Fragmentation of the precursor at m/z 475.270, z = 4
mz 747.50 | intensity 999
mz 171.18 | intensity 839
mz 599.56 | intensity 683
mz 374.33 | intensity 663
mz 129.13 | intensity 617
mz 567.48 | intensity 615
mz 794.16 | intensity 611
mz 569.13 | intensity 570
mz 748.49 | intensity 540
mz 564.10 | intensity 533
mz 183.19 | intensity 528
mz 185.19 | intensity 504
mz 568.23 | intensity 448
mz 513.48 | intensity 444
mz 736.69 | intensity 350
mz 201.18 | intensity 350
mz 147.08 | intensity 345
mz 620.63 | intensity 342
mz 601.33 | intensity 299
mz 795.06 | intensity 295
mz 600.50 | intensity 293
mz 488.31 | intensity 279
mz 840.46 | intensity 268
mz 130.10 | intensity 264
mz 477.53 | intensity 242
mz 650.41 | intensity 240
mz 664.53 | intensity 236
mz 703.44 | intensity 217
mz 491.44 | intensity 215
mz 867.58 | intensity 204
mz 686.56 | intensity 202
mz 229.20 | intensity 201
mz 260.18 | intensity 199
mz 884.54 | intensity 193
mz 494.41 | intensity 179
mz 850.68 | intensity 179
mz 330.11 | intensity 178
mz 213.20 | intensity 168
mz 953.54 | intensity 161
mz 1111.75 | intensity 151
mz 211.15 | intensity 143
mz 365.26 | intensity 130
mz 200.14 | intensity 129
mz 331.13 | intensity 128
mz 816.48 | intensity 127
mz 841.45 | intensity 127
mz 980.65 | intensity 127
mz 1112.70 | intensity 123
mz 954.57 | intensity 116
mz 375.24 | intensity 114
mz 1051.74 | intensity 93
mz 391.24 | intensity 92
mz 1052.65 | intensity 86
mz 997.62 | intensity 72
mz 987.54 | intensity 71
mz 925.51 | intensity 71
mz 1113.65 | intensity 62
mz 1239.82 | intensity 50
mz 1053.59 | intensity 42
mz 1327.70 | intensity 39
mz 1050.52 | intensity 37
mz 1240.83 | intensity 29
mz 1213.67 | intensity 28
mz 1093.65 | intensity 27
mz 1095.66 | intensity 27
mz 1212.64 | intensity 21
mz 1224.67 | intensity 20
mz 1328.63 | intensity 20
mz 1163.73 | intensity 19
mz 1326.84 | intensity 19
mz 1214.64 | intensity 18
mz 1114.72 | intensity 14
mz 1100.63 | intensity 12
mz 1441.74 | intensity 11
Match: VVLDTMKNIHPIYNIK (0.99)
Modified residues: none; Backbone bonds with an ion: 12 of 15; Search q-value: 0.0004; From protein: KRR1 small subunit processome component homolog (KRR1, Q13601); Residues: 205-220; Species: Homo sapiens; Residues the ladder does not order: T5-M6, I12-Y13
Explained peaks:
| m/z | ion |
|---|---|
| 129.13 | y_1-H2O+ |
| 147.08 | y_1+ |
| 171.18 | a_2+ |
| 260.18 | y_2+ |
| 374.33 | y_3+ |
| 375.24 | y_3+ iso1 |
| 491.44 | y_12+++ |
| 567.48 | y_14+++ or b_10-H2O++ |
| 620.63 | y_10++ |
| 650.41 | y_5+ |
| 736.69 | y_12++ |
| 747.50 | y_6+ |
| 748.49 | y_6+ iso1 |
| 794.16 | y_13++ |
| 850.68 | y_14++ |
| 867.58 | b_15-H2O++ or y_7-NH3+ |
| 884.54 | y_7+ |
| 980.65 | y_8-NH3+ |
| 997.62 | y_8+ |
| 1111.75 | y_9+ |
| 1112.70 | y_9+ iso1 |
| 1239.82 | y_10+ |
| 1240.83 | y_10+ iso1 |

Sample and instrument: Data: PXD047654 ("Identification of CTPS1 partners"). Organism of origin: Homo sapiens. The sample: strain: HEK293T; material: cells; extract: GFP-Trap immunoprecipitate, on-bead tryptic digest. Proteins were cut into peptides with trypsin. Fragment spectra were generated by HCD and measured on Orbitrap Fusion. Fragment m/z values are accurate only to about 0.5.